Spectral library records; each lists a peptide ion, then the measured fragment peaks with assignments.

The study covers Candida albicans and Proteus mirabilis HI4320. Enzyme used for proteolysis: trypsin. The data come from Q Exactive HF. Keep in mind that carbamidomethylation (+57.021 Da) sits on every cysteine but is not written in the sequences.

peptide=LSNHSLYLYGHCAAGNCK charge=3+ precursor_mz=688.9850
129.066 0.124
129.102 1.000 [y1-H2O]
130.086 0.408 [y1-NH3]
133.043 0.257 [imm(C(cam))]
136.076 0.921 [imm(Y)]
147.113 0.457 [y1]
167.093 0.218
173.129 0.566 [a2]
175.119 0.241
178.134 0.173
195.088 0.176
196.145 0.200
197.129 0.498
201.123 0.466 [b2]
214.156 0.394
215.139 0.160
218.694 0.097
224.115 0.121
224.139 0.116
225.099 0.098
225.122 0.108
235.082 0.109
240.136 0.095
242.151 0.140
249.160 0.186
252.109 0.132
258.146 0.174
260.196 0.153
276.156 0.097
277.156 0.140
290.117 0.094 [y2-NH3]
303.114 0.120 [CAA internal]
307.144 0.335 [y2]
321.133 0.126 [SNH-H2O internal]
322.119 0.094
339.139 0.118 [SNH internal]
354.163 0.170
355.120 0.116 [GHC internal]
364.185 0.176 [SLY internal]
405.211 0.095
424.231 0.175
463.213 0.091
478.211 0.273 [y4]
497.192 0.100
517.297 0.143
521.244 0.103 [b5-H2O]
522.245 0.113
539.256 0.223 [b5]
549.244 0.263 [y5]
620.287 0.356 [y6]
634.322 0.112
645.393 0.099
760.404 0.095
763.283 0.104 [y7-NH3]
780.311 0.329 [y7]
791.345 0.112
798.386 0.105
808.463 0.137
815.404 0.161 [b7]
863.417 0.095
879.488 0.110
974.426 0.173
1008.535 0.154
1137.563 0.265
ID confidence: confident, 99%

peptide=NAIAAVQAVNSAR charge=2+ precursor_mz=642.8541
120.081 0.079
129.102 0.190
130.065 0.122
130.087 0.079
136.076 0.078
141.066 0.160
143.118 0.072 [AV-CO internal]
147.113 0.114
157.134 0.213 [AI-CO internal]
158.093 0.883 [a2]
170.060 0.083
171.113 0.055 [AV internal]
175.119 0.306 [y1]
183.112 0.104
185.129 0.232 [AI internal]
186.088 0.835 [b2]
197.128 0.041
200.104 0.039 [QA internal]
200.140 0.070 [VQ-CO internal]
201.123 0.053
211.108 0.049
211.144 0.044
212.104 0.079
218.150 0.051
228.134 0.189 [VQ internal]
229.135 0.058
240.134 0.216
244.092 0.038
244.166 0.077
246.157 0.072 [y2]
254.150 0.102
256.166 0.138 [AIA internal]
257.124 0.099
271.176 0.056 [a3]
281.161 0.152 [b3-H2O]
282.143 0.167 [b3-NH3]
299.172 0.875 [b3]
316.163 0.046 [y3-NH3]
325.187 0.083
328.161 0.189
331.210 0.046
333.190 0.068 [y3]
338.183 0.078
347.191 0.040
353.183 0.076 [b4-NH3]
370.208 0.276 [b4]
396.225 0.085
424.216 0.067 [b5-NH3]
430.205 0.090 [y4-NH3]
441.243 0.121 [b5]
447.233 0.142 [y4]
458.198 0.039
487.253 0.039
540.313 0.042 [b6]
546.299 0.147 [y5]
556.319 0.042
617.340 0.323 [y6]
728.373 0.116 [y7-NH3]
737.327 0.053
745.396 0.581 [y7]
844.465 0.456 [y8]
915.502 0.532 [y9]
986.539 1.000 [y10]
1099.618 0.122 [y11]
ID confidence: confident, 99%

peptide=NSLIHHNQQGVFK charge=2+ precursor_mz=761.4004
120.081 0.408 [imm(F)]
129.102 0.688 [y1-H2O]
130.086 0.356 [y1-NH3]
147.113 0.589 [y1]
157.061 0.076
166.061 0.071
174.087 0.204 [a2]
175.119 0.070
184.072 0.070 [b2-H2O]
202.082 0.525 [b2]
221.103 0.127
247.130 0.070 [HH-CO internal]
249.098 0.173
251.150 0.111 [IH internal]
252.109 0.106 [HN internal]
258.098 0.102
267.110 0.188
275.125 0.201 [HH internal]
276.170 0.160 [y2-H2O]
279.145 0.081
280.129 0.066
287.172 0.132 [a3]
294.181 0.751 [y2]
297.155 0.346 [b3-H2O]
298.141 0.074 [b3-NH3]
315.166 1.000 [b3]
334.178 0.066
362.157 0.069
371.160 0.089
380.165 0.075 [HNQ internal]
428.251 0.098 [b4]
450.273 0.195 [y4]
508.230 0.069
517.227 0.072 [HHNQ internal]
520.290 0.074
528.256 0.062 [b9-NH3++]
536.764 0.065 [b9++]
537.312 0.071
547.774 0.090 [y9++]
548.278 0.091 [b5-NH3]
556.768 0.088 [b10-NH3++]
561.302 0.073 [y5-NH3]
565.295 0.234
565.780 0.096
566.308 0.068
578.330 0.084 [y5]
636.322 0.112
645.282 0.073
664.312 0.144
674.380 0.107
702.360 0.099 [b6]
706.385 0.074 [y6]
773.377 0.104
801.366 0.154
803.399 0.078 [y7-NH3]
816.412 0.115 [b7]
820.431 0.303 [y7]
940.467 0.100 [y8-NH3]
944.471 0.102 [b8]
957.489 0.402 [y8]
1094.544 0.266 [y9]
1129.551 0.122 [b10]
1191.556 0.097
1200.612 0.097
ID confidence: confident, 99%